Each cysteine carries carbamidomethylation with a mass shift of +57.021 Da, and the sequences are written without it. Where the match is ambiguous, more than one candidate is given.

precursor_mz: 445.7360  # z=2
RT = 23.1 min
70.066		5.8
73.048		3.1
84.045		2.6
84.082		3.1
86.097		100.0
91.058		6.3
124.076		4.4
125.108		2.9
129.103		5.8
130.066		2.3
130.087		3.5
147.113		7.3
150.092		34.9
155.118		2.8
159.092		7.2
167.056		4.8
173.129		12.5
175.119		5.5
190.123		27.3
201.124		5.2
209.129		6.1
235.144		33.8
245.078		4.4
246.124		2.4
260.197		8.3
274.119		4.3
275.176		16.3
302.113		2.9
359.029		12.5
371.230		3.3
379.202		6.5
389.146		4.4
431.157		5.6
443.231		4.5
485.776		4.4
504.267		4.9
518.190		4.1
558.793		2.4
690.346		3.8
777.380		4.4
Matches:
1. LSWDEIK (99%)
Formula: C41H63N9O13 | Error: +3.3 ppm | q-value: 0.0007 | From protein: Putative Nitrite oxidoreductase, alpha subunit (NITMOv2_4538, A0A0K2GJY5) | Organism: Nitrospira moscoviensis
Fragment assignments: 86.097 [Imm-L/I] | 173.129 [a(2)] | 260.197 [y(2)] | 147.113 [y(1)] | 159.092 [Imm-W] | 129.103 [y(1)-H2O] | 431.157 [WDE internal] | 201.124 [b(2)] | 504.267 [y(4)] | 245.078 [DE internal] | 389.146 [SWD internal] | 777.380 [y(6)] | 274.119 [SW internal] | 518.190 [SWDE internal] | 690.346 [y(5)] | 130.087 [y(1)-NH3] | 371.230 [y(3)-H2O] | 84.082 [Imm-K-NH3] | 302.113 [WD internal] | 84.045 [Imm-E-H2O] | 246.124 [SW-CO internal]

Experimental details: Sample: Nitrospira moscoviensis. Recorded for this sample: strain: M-1; genome: NZ_CP011801.1; material: cells; medium: NOB mineral salts medium with nitrite; setting: membrane bioreactor, steady state; extract: membrane protein fraction (DDM solubilised). Proteins were proteolysed with trypsin. Note that the instrument was Q Exactive.